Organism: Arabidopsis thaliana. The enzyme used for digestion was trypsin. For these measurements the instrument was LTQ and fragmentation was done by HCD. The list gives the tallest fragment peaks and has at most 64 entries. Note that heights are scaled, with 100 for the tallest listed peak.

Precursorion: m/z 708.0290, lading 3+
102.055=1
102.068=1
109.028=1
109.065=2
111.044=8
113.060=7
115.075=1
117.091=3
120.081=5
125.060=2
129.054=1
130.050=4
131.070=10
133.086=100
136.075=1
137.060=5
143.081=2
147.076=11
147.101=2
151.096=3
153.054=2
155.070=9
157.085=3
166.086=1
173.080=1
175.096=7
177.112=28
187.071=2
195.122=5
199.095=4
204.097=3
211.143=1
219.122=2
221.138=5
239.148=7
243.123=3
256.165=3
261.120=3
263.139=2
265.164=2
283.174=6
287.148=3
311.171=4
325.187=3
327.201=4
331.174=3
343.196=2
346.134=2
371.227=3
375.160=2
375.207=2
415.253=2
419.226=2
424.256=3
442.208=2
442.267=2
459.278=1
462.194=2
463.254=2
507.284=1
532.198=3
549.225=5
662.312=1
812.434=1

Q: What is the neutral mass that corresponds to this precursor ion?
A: 2121.065 Da, obtained as 3 × (m/z − 1.00728).

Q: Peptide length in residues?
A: Residues: 22.

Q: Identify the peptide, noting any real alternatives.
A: AALSVMASVTDVLTTISSNGGQ
Match confidence: very high

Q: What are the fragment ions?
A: 130.050 (y(1)-NH3) | 143.081 (b(2)) | 147.076 (y(1)) | 187.071 (y(2)-NH3) | 204.097 (y(2)) | 256.165 (b(3)) | 261.120 (y(3)) | 325.187 (b(4)-H2O) | 343.196 (b(4)) | 375.160 (y(4)) | 424.256 (b(5)-H2O) | 442.267 (b(5)) | 462.194 (y(5)) | 532.198 (y(6)-NH3) | 549.225 (y(6)) | 662.312 (y(7)) | 812.434 (b(9)-H2O)

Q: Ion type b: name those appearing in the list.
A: b2, b3, b4 and b5.